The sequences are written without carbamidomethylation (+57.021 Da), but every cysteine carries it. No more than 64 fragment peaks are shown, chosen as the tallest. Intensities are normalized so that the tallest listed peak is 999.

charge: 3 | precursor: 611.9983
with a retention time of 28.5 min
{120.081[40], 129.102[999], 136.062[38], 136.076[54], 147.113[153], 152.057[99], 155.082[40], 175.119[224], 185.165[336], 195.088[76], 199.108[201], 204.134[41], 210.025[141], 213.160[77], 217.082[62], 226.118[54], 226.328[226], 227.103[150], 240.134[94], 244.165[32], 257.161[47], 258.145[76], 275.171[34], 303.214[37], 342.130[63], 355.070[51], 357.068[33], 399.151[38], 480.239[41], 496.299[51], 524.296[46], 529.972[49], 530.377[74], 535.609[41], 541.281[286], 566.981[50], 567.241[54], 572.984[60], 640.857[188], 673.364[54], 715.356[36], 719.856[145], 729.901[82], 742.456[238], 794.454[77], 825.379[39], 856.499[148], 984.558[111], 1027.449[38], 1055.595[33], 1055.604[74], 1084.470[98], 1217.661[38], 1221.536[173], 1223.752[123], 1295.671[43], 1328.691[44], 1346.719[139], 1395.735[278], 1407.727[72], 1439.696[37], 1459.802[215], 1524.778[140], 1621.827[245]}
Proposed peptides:
#1 VIPEDGPAAQNPDKVKR (0.99)
Modified residues: none; Elemental formula: C79H132N24O26; Calculated mass: 1832.9745 Da; Error: -0.8 ppm; Explained intensity: 38%; Backbone bonds with an ion: 11 of 16; Neutral mass: 1832.973 Da; Order taken from the database: V1-I2, G6-A8, P12-D13, K14-V15
Interpreted peaks: 175.119 y1, 185.165 a2, 213.160 b2, 226.118 int GPA, 240.134 int PAA, 303.214 y2, 342.130 int PED, 399.151 int PEDG, 530.377 y4, 541.281 y15(3+), 567.241 int PEDGPA, 640.857 y12(2+), 742.456 y6, 856.499 y7, 984.558 y8, 1055.595 y9, 1395.735 y13, 1524.778 y14, 1621.827 y15

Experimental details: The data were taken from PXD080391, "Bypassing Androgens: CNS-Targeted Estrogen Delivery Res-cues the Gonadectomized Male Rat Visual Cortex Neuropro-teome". Organism of origin: Rattus norvegicus. Recorded for this sample: strain: Brown Norway; material: visual cortex; treatment: orchiectomy. Protease used: trypsin. Run on Orbitrap Exploris 480.